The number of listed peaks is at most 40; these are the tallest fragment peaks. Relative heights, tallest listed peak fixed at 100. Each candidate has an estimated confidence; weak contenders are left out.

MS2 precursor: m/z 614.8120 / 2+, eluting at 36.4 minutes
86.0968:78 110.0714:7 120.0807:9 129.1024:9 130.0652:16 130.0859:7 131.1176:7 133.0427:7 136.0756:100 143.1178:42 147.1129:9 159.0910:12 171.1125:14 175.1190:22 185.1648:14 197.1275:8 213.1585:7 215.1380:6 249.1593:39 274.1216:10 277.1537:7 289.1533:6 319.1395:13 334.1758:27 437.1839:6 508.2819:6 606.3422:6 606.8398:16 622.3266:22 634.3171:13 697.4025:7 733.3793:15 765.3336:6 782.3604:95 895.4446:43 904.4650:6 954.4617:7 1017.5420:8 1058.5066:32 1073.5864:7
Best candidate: GIYIC[+57.0215]NSVFR
P(correct): 99%
Next best: -
PTMs: carbamidomethylation on C5 | Calculated monoisotopic mass: 1227.6070 Da | Precursor error: +2.0 ppm | Intensity explained: 74% | Bonds covered: 6 of 9 | From protein: Basement membrane-specific heparan sulfate proteoglycan core protein (NEZAVI_LOCUS5247, A0A9P0EID5) | Species: Nezara viridula | Precursor neutral mass: 1227.609 Da | Residues whose order the peaks leave open: G1-I2, S7-F9
Fragment assignments: 175.1190 y1; 508.2819 y4; 622.3266 y5; 782.3604 y6; 895.4446 y7; 1058.5066 y8; 171.1125 b2; 334.1758 b3; 765.3336 y6-17; 143.1178 a2; 249.1593 int(IY-28); 274.1216 int(IC[+57.0215]); 277.1537 int(IY); 437.1839 int(YIC[+57.0215]); 86.0968 L/I immonium; 120.0807 F immonium; 133.0427 C(cam) immonium; 136.0756 Y immonium

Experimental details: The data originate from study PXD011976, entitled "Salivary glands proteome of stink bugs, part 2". Organism(s): Nezara viridula. Sample details: material: salivary glands; sex and stage: mature female; extract: soluble protein extract, trypsin digest. Proteins were proteolysed with trypsin. The mass spectrometer was Q Exactive Plus.